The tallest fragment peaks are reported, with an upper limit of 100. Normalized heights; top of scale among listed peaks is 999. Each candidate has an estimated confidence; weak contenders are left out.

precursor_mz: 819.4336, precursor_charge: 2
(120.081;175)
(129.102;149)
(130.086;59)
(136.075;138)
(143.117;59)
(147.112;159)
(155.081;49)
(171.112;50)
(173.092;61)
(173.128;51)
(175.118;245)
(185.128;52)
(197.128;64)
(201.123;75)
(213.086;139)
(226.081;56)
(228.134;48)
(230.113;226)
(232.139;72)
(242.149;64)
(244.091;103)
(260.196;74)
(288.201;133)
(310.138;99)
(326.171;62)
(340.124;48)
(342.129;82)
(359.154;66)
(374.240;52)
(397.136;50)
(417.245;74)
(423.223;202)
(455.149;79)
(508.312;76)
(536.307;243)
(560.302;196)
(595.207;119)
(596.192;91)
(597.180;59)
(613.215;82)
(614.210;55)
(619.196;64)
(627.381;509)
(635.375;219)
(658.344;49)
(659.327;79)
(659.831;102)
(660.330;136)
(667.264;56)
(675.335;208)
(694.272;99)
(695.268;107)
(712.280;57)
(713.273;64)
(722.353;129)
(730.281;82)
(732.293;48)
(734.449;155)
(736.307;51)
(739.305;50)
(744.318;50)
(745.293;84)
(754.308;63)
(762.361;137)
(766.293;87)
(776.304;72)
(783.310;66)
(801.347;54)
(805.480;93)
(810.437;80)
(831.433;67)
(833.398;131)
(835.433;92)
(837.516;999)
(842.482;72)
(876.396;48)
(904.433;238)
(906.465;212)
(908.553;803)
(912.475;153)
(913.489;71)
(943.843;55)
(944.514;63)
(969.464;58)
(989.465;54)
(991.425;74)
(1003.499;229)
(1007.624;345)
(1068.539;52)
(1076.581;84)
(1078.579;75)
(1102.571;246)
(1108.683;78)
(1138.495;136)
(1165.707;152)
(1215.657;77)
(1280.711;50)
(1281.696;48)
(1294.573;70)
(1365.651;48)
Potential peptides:
  PPDLIVVAASN(+0.98)GENLK | 90%
Modifications: deamidation on N11
Formula: C72H120N18O25
Theoretical neutral mass: 1636.8672 Da
Bond coverage: 12 of 15
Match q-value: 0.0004
Neutral mass: 1636.853 Da
Order taken from the database: P1-D3, G12-E13
Assignments: [(147.112, "y1 +K"), (260.196, "y2 +L"), (374.240, "y3 +N"), (560.302, "y5 +GE"), (675.335, "y6 +N(+0.98)"), (762.361, "y7 +S"), (833.398, "y8 +A"), (904.433, "y9 +A"), (1003.499, "y10 +V"), (1102.571, "y11 +V"), (1215.657, "y12 +I"), (310.138, "b3 +PPD"), (423.223, "b4 +L"), (536.307, "b5 +I"), (635.375, "b6 +V"), (734.449, "b7 +V"), (805.480, "b8 +A"), (1078.579, "b11 +ASN(+0.98)"), (129.102, "y1-H2O"), (130.086, "y1-NH3"), (508.312, "a5"), (810.437, "prec-H2O 2+"), (230.113, "internal AAS"), (242.149, "internal VAA"), (326.171, "internal PDL")]

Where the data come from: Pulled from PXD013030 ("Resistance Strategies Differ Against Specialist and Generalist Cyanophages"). The sample: organism: Synechococcus; treatment: cyanophage infection. The protease used was trypsin. Fragmentation: HCD; instrument: Q Exactive.